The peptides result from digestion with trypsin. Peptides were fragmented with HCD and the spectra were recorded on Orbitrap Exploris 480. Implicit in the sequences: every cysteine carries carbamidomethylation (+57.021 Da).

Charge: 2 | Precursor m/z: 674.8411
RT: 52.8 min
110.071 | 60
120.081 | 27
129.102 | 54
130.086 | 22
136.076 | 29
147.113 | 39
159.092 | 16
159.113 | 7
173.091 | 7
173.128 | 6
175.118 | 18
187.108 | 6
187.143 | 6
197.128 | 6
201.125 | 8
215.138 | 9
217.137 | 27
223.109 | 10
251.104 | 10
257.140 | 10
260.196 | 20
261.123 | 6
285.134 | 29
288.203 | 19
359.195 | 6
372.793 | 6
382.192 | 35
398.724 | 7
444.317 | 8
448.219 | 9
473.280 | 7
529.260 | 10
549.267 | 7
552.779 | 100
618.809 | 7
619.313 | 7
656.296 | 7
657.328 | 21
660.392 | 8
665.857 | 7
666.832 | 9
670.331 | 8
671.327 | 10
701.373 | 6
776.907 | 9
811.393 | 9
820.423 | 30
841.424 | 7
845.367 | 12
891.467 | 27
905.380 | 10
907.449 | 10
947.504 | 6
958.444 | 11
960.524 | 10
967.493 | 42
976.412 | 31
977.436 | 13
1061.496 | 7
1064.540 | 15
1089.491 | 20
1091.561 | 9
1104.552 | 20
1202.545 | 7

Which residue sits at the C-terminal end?
Lysine, written K.

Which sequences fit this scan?
MIHFCSEALLK, 0.99

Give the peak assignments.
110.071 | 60 Imm-H
120.081 | 27 Imm-F
129.102 | 54 y1-H2O
130.086 | 22 y1-NH3
136.076 | 29 none
147.113 | 39 y1
159.092 | 16 none
159.113 | 7 none
173.091 | 7 none
173.128 | 6 none
175.118 | 18 none
187.108 | 6 none
187.143 | 6 none
197.128 | 6 none
201.125 | 8 none
215.138 | 9 none
217.137 | 27 a2
223.109 | 10 none
251.104 | 10 none
257.140 | 10 internal HF-CO
260.196 | 20 y2
261.123 | 6 none
285.134 | 29 internal HF
288.203 | 19 none
359.195 | 6 none
372.793 | 6 none
382.192 | 35 b3
398.724 | 7 none
444.317 | 8 y4
448.219 | 9 none
473.280 | 7 none
529.260 | 10 b4
549.267 | 7 none
552.779 | 100 y9++
618.809 | 7 none
619.313 | 7 none
656.296 | 7 none
657.328 | 21 none
660.392 | 8 y6
665.857 | 7 none
666.832 | 9 none
670.331 | 8 none
671.327 | 10 none
701.373 | 6 none
776.907 | 9 none
811.393 | 9 none
820.423 | 30 y7
841.424 | 7 none
845.367 | 12 none
891.467 | 27 none
905.380 | 10 none
907.449 | 10 none
947.504 | 6 none
958.444 | 11 none
960.524 | 10 none
967.493 | 42 y8
976.412 | 31 b8
977.436 | 13 none
1061.496 | 7 a9
1064.540 | 15 none
1089.491 | 20 b9
1091.561 | 9 none
1104.552 | 20 y9
1202.545 | 7 none